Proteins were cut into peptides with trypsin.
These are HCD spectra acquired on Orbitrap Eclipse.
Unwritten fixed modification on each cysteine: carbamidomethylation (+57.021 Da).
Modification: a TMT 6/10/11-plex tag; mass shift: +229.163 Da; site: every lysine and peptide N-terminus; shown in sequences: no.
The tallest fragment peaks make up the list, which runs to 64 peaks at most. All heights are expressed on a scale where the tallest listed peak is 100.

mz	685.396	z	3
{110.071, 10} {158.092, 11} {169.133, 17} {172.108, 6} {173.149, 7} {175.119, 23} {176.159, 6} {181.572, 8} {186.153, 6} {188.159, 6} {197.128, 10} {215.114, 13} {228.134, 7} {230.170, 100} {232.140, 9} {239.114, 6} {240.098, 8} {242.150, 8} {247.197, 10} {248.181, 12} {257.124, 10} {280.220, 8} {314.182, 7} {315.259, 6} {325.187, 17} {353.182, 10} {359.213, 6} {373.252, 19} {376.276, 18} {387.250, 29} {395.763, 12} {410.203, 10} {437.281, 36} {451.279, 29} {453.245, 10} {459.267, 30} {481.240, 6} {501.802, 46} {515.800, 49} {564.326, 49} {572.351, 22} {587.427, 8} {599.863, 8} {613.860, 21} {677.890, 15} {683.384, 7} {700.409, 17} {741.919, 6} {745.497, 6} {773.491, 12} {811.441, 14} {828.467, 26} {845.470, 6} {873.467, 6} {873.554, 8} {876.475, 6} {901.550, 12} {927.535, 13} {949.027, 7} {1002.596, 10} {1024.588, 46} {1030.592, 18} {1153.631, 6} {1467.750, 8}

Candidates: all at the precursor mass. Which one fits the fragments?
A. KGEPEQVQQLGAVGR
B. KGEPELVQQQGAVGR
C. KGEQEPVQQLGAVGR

C, peptide KGEQEPVQQLGAVGR.

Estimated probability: 99%
Peak identities: {"y1-17": 158.09, "internal PV-28": 169.13, "y1": 175.12, "internal PV": 197.13, "y2-17": 215.11, "internal VQ": 228.13, "tag ion": 230.17, "y2": 232.14, "internal QL": 242.15, "internal QQ": 257.12, "y3-17": 314.18, "internal PVQ": 325.19, "b3^2+": 387.25, "b4^2+": 451.28, "internal PVQQ": 453.25, "y5": 459.27, "b5^2+": 515.80, "b6^2+": 564.33, "y6": 572.35, "b1": 587.43, "b7^2+": 613.86, "b8^2+": 677.89, "y7-17": 683.38, "y7": 700.41, "b9^2+": 741.92, "a3": 745.50, "b3": 773.49, "y8-17": 811.44, "y8": 828.47, "a4": 873.55, "b4": 901.55, "y9": 927.54, "a5": 1002.60, "y10": 1024.59, "b5": 1030.59, "y11": 1153.63, "y14": 1467.75}